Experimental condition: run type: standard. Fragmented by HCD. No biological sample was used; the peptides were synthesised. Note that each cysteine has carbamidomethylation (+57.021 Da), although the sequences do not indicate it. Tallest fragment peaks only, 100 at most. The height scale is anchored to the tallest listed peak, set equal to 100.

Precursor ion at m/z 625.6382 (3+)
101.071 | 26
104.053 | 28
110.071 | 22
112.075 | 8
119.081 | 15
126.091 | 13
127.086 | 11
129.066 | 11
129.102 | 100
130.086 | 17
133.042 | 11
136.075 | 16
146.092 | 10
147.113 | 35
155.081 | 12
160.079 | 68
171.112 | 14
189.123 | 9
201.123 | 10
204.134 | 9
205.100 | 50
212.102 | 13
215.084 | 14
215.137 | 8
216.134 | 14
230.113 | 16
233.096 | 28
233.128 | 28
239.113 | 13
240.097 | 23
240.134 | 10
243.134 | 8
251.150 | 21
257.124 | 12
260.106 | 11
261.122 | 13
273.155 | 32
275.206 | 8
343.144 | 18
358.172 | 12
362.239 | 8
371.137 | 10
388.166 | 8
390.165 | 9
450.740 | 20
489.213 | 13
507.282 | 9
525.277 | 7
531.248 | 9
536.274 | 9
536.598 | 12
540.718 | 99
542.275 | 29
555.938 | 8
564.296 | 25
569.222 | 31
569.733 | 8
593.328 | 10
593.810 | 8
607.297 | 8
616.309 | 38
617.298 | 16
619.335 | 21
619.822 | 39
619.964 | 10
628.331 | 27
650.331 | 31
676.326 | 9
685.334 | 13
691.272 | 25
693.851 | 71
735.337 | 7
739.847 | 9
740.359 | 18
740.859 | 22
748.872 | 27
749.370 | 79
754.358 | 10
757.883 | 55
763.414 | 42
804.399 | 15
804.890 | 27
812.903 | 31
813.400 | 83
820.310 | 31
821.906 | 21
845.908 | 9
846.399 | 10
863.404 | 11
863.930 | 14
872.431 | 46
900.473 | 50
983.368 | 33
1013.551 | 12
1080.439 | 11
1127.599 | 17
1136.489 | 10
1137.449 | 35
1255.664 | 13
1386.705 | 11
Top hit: MTQQMQNLHLCQSKK
Estimated probability: 0.99
Modified residues: only the fixed ones; Chemical formula: C76H131N25O24S3; Monoisotopic mass: 1873.8961 Da; Bonds covered: 13 of 14; Measured neutral mass: 1873.893 Da; Order not shown by the fragments: C11-Q12
Peaks accounted for: imm. Q at 101.071 | imm. M at 104.053 | imm. H at 110.071 | y1-H2O at 129.102 | y1-NH3 at 130.086 | imm. C(cam) at 133.042 | y1 at 147.113 | a2 at 205.100 | TQ-H2O internal at 212.102 | b2-H2O at 215.084 | SK internal at 216.134 | TQ internal at 230.113 | b2 at 233.096 | LH internal at 251.150 | QQ internal at 257.124 | QM internal at 260.106 | y2 at 275.206 | b3-H2O at 343.144 | TQQ internal at 358.172 | y3 at 362.239 | QQM internal at 388.166 | y7 2+ at 450.740 | b4 at 489.213 | y8 2+ at 507.282 | y9 2+ at 564.296 | y10-H2O 2+ at 619.335 | y10-NH3 2+ at 619.822 | parent-NH3 3+ at 619.964 | y10 2+ at 628.331 | y5 at 650.331 | y11-NH3 2+ at 685.334 | y11 2+ at 693.851 | y12-H2O 2+ at 748.872 | y12-NH3 2+ at 749.370 | y12 2+ at 757.883 | y6 at 763.414 | y13-H2O 2+ at 812.903 | y13-NH3 2+ at 813.400 | y13 2+ at 821.906 | y14-NH3 2+ at 863.930 | y14 2+ at 872.431 | y7 at 900.473 | y8 at 1013.551 | y9 at 1127.599 | y10 at 1255.664 | y11 at 1386.705